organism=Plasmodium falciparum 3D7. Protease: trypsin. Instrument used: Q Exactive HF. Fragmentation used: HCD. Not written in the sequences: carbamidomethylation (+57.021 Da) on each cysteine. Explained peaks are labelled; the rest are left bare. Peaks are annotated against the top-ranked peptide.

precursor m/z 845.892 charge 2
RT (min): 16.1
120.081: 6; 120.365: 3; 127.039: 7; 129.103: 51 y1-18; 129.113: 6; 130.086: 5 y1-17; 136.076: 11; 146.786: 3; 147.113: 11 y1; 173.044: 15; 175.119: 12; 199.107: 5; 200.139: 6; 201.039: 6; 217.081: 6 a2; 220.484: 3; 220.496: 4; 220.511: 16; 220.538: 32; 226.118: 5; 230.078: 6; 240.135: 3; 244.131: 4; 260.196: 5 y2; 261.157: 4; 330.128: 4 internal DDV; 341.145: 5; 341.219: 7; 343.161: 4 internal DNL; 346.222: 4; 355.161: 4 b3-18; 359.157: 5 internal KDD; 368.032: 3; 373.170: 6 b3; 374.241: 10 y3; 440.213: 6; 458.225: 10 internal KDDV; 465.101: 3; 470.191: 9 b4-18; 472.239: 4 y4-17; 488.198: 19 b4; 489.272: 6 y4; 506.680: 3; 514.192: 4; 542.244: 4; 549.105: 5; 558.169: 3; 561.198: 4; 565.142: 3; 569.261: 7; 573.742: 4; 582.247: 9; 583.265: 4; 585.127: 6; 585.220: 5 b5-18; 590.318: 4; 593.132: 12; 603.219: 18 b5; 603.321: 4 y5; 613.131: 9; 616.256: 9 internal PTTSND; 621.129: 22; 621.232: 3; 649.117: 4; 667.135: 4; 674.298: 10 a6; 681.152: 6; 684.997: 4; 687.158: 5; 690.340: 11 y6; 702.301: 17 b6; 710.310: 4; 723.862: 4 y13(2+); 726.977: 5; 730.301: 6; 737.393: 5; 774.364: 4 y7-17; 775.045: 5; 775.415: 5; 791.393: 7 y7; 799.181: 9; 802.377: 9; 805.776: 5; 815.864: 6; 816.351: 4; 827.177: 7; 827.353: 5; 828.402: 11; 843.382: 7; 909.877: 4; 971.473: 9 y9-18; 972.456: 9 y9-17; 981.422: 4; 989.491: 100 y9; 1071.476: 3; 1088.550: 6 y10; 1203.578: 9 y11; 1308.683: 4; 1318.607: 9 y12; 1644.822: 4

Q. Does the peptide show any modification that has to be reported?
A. No, nothing to report.

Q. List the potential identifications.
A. DEKDDVPTTSNDNLK - 99%

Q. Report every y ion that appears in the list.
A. y1, y2, y3, y4, y5, y6, y7, y9, y10, y11, y12 and y13.

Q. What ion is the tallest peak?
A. It is y9 at m/z 989.491: the last 9 residues (PTTSNDNLK), charge 1+.

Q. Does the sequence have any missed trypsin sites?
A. 1, after K3.

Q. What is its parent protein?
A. Glutamic acid-rich protein GARP (PF3D7_0113000, Q9U0N1), residues 74 to 88.